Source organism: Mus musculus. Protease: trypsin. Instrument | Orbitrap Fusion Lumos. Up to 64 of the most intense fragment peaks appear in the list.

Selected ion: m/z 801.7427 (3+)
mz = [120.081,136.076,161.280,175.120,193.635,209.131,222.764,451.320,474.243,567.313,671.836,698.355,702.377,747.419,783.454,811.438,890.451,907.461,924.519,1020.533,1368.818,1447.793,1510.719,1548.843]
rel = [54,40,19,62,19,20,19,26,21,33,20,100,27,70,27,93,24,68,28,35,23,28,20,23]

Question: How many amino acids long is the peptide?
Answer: Peptide length = 17 residues.

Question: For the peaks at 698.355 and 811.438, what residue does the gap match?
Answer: The gap is 113.083, which matches leucine or isoleucine (L/I), residue mass 113.084.

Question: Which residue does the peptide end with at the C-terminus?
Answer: Arginine, symbol R.

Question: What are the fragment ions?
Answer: 120.081: Imm-F, 136.076: Imm-Y, 175.120: y(1)+, 567.313: b(2)+, 698.355: b(3)+, 747.419: y(6)+, 811.438: b(4)+, 924.519: b(5)+, 1020.533: y(8)+

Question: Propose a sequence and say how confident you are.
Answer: [TMTpro]-DFMLLSNEEIC[Carbamidomethyl]PQLYAR
Confidence: 0.99

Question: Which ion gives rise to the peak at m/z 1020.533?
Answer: What appears at m/z 1020.533 is y(8)+, namely the last 8 residues (ICPQLYAR), charge 1+.

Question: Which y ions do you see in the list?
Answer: y1, y6 and y8.

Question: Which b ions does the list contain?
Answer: b2, b3, b4 and b5.